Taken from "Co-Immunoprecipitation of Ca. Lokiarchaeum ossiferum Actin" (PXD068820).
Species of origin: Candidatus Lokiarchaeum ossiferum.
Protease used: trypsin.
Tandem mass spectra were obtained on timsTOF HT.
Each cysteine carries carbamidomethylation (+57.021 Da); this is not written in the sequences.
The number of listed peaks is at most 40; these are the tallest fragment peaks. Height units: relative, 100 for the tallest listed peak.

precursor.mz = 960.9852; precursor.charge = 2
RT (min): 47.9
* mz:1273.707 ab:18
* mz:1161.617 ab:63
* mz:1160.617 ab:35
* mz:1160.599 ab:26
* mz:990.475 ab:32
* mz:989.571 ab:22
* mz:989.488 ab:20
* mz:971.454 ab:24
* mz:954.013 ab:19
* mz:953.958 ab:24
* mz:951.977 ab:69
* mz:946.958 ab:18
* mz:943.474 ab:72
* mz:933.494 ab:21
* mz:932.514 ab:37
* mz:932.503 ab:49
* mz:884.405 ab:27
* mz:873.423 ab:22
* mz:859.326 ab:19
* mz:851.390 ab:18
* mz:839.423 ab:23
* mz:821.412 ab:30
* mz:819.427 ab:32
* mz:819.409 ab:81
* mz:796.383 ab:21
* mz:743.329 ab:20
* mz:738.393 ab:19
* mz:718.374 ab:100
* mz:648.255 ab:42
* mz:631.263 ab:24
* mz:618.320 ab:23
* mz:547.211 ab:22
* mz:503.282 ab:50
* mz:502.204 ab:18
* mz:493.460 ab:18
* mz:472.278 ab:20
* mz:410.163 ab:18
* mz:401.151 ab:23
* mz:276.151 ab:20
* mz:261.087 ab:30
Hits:
- MEANTTIDILTSQNIEK [99%]
Modifications: none; Elemental formula: C80H137N21O31S; Calculated monoisotopic mass: 1919.9510 Da; Explained intensity: 42%; Bonds covered: 10 of 16; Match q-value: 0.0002; Source protein: Uncharacterized protein (NEF87_000605, A0ABY6HLE5); Location: 56-72; Precursor neutral mass: 1919.956 Da; Stretches of unproven order: M1-E2, A3-N4, D8-I9, S12-Q13, N14-I15, E16-K17
What each peak is: b2 at 261.09 | y2 at 276.15 | y4 at 503.28 | b5 at 547.21 | b6 at 648.26 | y6 at 718.37 | y13^2+ at 738.39 | b7-H2O at 743.33 | y7 at 819.43 | y8 at 932.50 | prec-H2O^2+ at 951.98 | b9-H2O at 971.45 | y10 at 1160.62 | y11 at 1273.71